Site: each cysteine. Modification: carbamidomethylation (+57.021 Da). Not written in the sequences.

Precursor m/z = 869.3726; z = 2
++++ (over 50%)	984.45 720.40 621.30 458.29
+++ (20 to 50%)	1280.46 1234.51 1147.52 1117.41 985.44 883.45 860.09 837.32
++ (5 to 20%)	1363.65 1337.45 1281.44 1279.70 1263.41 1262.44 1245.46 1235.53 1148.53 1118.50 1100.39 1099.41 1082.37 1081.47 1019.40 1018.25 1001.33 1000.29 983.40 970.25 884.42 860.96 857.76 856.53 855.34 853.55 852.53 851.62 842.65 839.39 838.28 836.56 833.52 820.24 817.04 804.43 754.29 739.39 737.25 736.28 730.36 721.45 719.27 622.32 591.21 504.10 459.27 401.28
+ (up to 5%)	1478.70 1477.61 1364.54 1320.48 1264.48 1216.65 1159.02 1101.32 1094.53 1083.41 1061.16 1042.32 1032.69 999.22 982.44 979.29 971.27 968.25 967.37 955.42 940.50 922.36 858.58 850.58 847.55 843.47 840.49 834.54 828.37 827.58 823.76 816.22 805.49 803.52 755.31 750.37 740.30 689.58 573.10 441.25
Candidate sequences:
1. MENESYTYVYGPER (99%)
Modified residues: none
Molecular formula: C76H108N18O27S
Precursor mass error: -2.6 ppm
Matched intensity: 68%
Cleavages seen: 10 of 13
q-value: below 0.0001
Order not fixed by the main ion series: M1-E2, P12-R14
Ions assigned: y3 = 401.28; y4-NH3 = 441.25; y4 = 458.29; y4 13C = 459.27; b4 = 504.10; b5 = 591.21; y5 = 621.30; y5 13C = 622.32; y6 = 720.40; y6 13C = 721.45; b6-H2O = 736.28; y12++ = 739.39; b6 = 754.29; b6 13C = 755.31; b7-H2O = 837.32; b7 = 855.34; y7 = 883.45; y7 13C = 884.42; y8 = 984.45; y8 13C = 985.44; b8-H2O = 1000.29; b8 = 1018.25; b8 13C = 1019.40; b9-H2O = 1099.41; b9 = 1117.41; b9 13C = 1118.50; y9 = 1147.52; y9 13C = 1148.53; y10-H2O = 1216.65; y10 = 1234.51; y10 13C = 1235.53; b10-H2O = 1262.44; b10-H2O 13C = 1263.41; b10 = 1280.46; b10 13C = 1281.44; b11-NH3 = 1320.48; b11 = 1337.45; y11 = 1363.65; y11 13C = 1364.54; y12 = 1477.61

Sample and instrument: Species: Magallana gigas. Experimental condition: material: gill mitochondria; extract: phosphoprotein-enriched mitochondrial proteins. The protease used was trypsin. Fragment m/z values are accurate only to about 0.5.